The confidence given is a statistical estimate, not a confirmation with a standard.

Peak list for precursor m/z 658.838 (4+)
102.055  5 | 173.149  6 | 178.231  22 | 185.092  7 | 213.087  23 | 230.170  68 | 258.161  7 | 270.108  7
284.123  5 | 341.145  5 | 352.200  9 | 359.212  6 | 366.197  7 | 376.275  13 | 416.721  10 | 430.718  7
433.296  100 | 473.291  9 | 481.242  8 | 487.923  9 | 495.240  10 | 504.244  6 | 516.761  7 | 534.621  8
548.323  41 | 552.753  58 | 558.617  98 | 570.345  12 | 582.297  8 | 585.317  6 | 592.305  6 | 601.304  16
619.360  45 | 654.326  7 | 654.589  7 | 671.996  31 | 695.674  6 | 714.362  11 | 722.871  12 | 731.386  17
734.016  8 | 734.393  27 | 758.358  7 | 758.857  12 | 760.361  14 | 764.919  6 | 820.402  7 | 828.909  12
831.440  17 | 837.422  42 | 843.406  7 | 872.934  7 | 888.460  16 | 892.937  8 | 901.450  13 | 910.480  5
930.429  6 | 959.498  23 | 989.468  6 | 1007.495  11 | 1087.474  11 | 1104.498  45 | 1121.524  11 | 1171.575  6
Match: (tmt)-ERSEEEDK(tmt)PDAGPDADGK(tmt) [99%]
Modified residues: a TMT 6/10/11-plex tag on the N-terminus, a TMT 6/10/11-plex tag on K8 and a TMT 6/10/11-plex tag on K18; Calculated monoisotopic mass: 2631.3233 Da; Share of listed intensity explained: 85%; Bonds covered: 15 of 17; Species: Rattus norvegicus; Measured neutral mass: 2631.323 Da
Fragment ions: y1 at 376.275 | y2 at 433.296 | y3 at 548.323 | y4 at 619.360 | y5 at 734.393 | y6 at 831.440 | y7 at 888.460 | y8 at 959.498 | y10 at 1171.575 | y11(2+) at 764.919 | b1 at 359.212 | b2(2+) at 258.161 | b4 at 731.386 | b4(2+) at 366.197 | b5(2+) at 430.718 | b6 at 989.468 | b6(2+) at 495.240 | b7 at 1104.498 | b7(2+) at 552.753 | b8(3+) at 487.923 | b10(2+) at 837.422 | b10(3+) at 558.617 | b11(2+) at 872.934 | b11(3+) at 582.297 | b12(2+) at 901.450 | b12(3+) at 601.304 | b14(2+) at 1007.495 | b14(3+) at 671.996 | b15(3+) at 695.674 | b16(3+) at 734.016 | b3-NH3 at 585.317 | b4-NH3 at 714.362 | b5-NH3 at 843.406 | b7-NH3 at 1087.474 | b8-NH3(2+) at 722.871 | b10-NH3(2+) at 828.909 | b12-NH3(2+) at 892.937 | PD-CO internal at 185.092 | PD internal at 213.087 | GPD internal at 270.108 | PDA internal at 284.123 | PDAG internal at 341.145 | DK(tmt) internal at 473.291 | DK(tmt)P internal at 570.345 | imm. E at 102.055 | intact tag at 230.170

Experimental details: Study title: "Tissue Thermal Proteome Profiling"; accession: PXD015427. This one is from Rattus norvegicus. Protease used: trypsin. The measurements used Q Exactive as the mass spectrometer and HCD for fragmentation.